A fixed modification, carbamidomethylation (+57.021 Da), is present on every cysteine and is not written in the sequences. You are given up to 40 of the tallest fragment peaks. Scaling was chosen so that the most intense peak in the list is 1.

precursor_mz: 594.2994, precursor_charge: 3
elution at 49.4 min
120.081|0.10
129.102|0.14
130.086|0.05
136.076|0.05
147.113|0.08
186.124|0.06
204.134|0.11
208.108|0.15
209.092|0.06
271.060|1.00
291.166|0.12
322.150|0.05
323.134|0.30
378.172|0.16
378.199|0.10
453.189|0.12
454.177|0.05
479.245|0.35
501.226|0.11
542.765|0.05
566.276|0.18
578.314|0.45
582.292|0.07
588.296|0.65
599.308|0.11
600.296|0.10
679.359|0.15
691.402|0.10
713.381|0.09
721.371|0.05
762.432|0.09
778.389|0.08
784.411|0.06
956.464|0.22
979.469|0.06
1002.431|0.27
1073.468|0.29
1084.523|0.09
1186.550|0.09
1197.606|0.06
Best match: QPNMILQGDAIVTSSGK and a sodium ion in place of a proton (+21.982 Da), position not fixed by the fragments
Conf.: fairly confident, 90%
From protein: Lectin (LE1, P05046); Position in protein: 47-63; Organism: Glycine max; Observed mass: 1779.876 Da
Interpreted peaks: y1-H2O 129.102, y1-NH3 130.086, y1 147.113, y2-H2O 186.124, y2 204.134, b2-H2O 208.108, b2-NH3 209.092, y3 291.166, b3-H2O 322.150, b3-NH3 323.134, y4 378.199, b4-H2O 453.189, b4-NH3 454.177, y5 479.245, y11 2+ 542.765, b5-H2O 566.276, y6 578.314, precursor-H2O 3+ 588.296, y12 2+ 599.308, b6-H2O 679.359, y7 691.402, y14 2+ 721.371, y8 762.432, y15 2+ 778.389, y10 956.464, b9-NH3 1002.431, b10-NH3 1073.468, y11 1084.523, b11-NH3 1186.550, y12 1197.606

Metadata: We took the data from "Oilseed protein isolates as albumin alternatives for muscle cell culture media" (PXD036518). The sample: organism: Glycine max; material: soybean protein isolate; extract: alkaline extraction, acid precipitation, soluble at pH 7.2, ultrafiltration 3 kDa. The proteins had been digested by trypsin. The fragmentation method was HCD, and the measurements were made on Orbitrap Exploris 480.